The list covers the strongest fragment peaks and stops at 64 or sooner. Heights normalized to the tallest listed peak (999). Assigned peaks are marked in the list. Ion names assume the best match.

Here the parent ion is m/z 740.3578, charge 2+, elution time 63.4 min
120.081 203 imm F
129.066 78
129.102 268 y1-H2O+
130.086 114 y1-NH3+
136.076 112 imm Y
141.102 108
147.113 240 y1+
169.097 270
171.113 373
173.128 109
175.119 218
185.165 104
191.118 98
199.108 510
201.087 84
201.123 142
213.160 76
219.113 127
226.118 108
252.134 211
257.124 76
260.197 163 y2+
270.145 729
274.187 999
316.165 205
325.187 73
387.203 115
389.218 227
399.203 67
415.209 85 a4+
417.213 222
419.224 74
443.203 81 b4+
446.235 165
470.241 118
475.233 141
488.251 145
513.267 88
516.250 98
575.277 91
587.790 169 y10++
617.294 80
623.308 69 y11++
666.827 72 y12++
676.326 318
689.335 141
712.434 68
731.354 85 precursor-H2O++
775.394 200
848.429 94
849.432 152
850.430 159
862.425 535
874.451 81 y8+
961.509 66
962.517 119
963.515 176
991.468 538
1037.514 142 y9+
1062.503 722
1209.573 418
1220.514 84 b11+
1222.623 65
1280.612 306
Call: FSAHYDAVEAELK, fairly confident, 90%
Molecular formula: C67H98N16O22 | Theoretical neutral mass: 1478.7042 Da | Bonds covered: 7 of 12 | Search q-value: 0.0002 | Precursor neutral mass: 1478.701 Da | Residues whose order the peaks leave open: D6-E11
Probable co-eluting peptide: TPAFAESVTEGDVR/2 at m/z 739.86, with y1+ 175.119, b2+ 199.108, b3+ 270.145, y2+ 274.187, b4+ 417.213, y4+ 446.235, b5+ 488.251, y5+ 575.277, b6+ 617.294, y6+ 676.326, y7+ 775.394, y8+ 862.425, y9+ 991.468, y10+ 1062.503, y11+ 1209.573, y12+ 1280.612

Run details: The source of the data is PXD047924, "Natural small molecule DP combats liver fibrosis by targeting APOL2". Sample: Homo sapiens. Conditions of this sample: strain: LX-2; material: hepatic stellate cell lysate (in vitro labeling); comparison: 10 µM DP-PT probe versus 10 µM DP-PT probe plus 50 µM DP. The peptides come from proteins digested with trypsin. The instrument was Q Exactive, and the fragmentation method was HCD.